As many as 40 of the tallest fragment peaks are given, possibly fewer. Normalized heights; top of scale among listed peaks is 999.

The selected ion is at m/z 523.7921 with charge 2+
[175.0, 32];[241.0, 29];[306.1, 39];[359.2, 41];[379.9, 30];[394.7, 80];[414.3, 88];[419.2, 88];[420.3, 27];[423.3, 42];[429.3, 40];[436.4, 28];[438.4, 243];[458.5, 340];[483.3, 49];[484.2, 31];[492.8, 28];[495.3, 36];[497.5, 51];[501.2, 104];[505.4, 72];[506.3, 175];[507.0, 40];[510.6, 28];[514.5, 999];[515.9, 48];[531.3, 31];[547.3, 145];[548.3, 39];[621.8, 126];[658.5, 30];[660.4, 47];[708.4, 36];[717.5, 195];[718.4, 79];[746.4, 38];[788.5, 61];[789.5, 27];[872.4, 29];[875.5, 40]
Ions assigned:
m/z 514.5: p-H2O²⁺
m/z 438.4: y8²⁺
m/z 717.5: y6
m/z 547.3: y4
m/z 419.2: y3
m/z 394.7: y7²⁺
m/z 718.4: y6 isotope
m/z 788.5: y7
m/z 483.3: b6-NH3
m/z 660.4: y5
m/z 875.5: y8
m/z 306.1: y2
m/z 548.3: y4 isotope
m/z 495.3: y9²⁺
m/z 175.0: y1
m/z 241.0: b3-H2O
m/z 872.4: b9
m/z 420.3: y3 isotope
m/z 789.5: y7 isotope
Top candidate: GNSAGIKLMR
Reliability: confident
Mods: none; Monoisotopic mass: 1045.5702 Da; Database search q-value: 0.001; From protein: PDZ domain-containing protein 8 (Pdzd8, B9EJ80); Location: 987-996; Species: Mus musculus; Measured neutral mass: 1045.570 Da; Stretches of unproven order: none

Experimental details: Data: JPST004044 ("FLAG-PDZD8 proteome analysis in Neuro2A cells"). Material from Mus musculus was analysed. Sample conditions: strain: Neuro2A; material: cells; extract: FLAG immunoprecipitate. The peptides result from digestion with trypsin. Mass spectrometer: LTQ Orbitrap. Expect fragment mass errors of up to 0.5 m/z.